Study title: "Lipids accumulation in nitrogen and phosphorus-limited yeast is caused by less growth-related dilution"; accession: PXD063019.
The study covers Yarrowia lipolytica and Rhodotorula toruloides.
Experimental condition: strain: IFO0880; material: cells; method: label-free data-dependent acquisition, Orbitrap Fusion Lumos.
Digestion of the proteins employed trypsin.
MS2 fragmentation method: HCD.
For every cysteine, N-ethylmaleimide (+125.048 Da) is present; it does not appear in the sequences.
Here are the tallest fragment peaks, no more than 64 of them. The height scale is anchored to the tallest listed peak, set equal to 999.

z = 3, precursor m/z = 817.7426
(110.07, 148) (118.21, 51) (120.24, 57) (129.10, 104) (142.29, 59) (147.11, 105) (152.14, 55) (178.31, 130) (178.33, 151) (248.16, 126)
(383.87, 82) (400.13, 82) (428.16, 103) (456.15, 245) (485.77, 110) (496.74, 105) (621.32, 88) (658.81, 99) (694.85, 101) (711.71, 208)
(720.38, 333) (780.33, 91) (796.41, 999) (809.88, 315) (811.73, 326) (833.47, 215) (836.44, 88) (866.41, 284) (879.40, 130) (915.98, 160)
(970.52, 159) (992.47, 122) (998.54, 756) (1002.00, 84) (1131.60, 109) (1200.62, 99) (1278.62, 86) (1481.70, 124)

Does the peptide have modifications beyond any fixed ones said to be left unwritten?
Yes. Modification entry: acetylation on the N-terminus and oxidation on M1.

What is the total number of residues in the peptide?
22 residues in total.

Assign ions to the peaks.
  796.41 parent-CH4SO(3+)
  998.54 y19(2+)
  720.38 y7
  811.73 parent-H2O(3+)
  809.88 b14(2+)
  866.41 b15(2+)
  456.15 b3
  833.47 y8
  711.71 y20(3+)
  970.52 y9
  110.07 H immonium
  879.40 b7
  248.16 y2
  1481.70 b13
  992.47 b8
  485.77 y9(2+)
  1131.60 y21(2+)
  147.11 y1
  496.74 b8(2+)
  129.10 y1-H2O
  428.16 a3
  694.85 y13(2+)
  1200.62 y11
  780.33 b6
  836.44 y16(2+)
  621.32 y6
  1002.00 b18(2+)

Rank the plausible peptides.
[Acetyl]-M[Oxidation]EHPVQVLASTTEHIVTASNTK (99%)